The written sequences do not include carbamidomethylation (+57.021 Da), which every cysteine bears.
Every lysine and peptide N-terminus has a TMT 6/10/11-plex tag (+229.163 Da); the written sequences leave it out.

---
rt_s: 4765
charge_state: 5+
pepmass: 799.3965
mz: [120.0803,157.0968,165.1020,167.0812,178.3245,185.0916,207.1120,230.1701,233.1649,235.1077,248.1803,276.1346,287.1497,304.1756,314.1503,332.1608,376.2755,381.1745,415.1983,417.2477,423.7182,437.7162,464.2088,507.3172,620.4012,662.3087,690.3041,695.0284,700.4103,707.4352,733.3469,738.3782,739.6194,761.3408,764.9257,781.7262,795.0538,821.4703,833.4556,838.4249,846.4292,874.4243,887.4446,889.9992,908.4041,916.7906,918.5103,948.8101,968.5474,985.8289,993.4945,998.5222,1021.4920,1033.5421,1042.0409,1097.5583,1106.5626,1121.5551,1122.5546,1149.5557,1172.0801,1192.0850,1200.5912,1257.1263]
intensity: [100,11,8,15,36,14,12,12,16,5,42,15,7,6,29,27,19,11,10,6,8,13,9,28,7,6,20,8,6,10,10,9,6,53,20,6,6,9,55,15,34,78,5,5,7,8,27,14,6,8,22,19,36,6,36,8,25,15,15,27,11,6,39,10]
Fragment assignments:
immonium F 120.08
b12-H2O^2 846.43
y2 507.32
y1 376.28
tag ion 230.17
y4 707.44
y5 821.47
b10^2 738.38
y3 620.40
y6 968.55
Possible peptides:
1) FRCPEALFQPSFLGMESCGIHETTFNSIMK | 60%

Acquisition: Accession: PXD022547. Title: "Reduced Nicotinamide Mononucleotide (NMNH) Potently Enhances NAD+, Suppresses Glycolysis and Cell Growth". The biological source of the sample is Homo sapiens. Sample details: material: cultured cells. Digested with trypsin. Data were collected with HCD fragmentation on Orbitrap Fusion Lumos.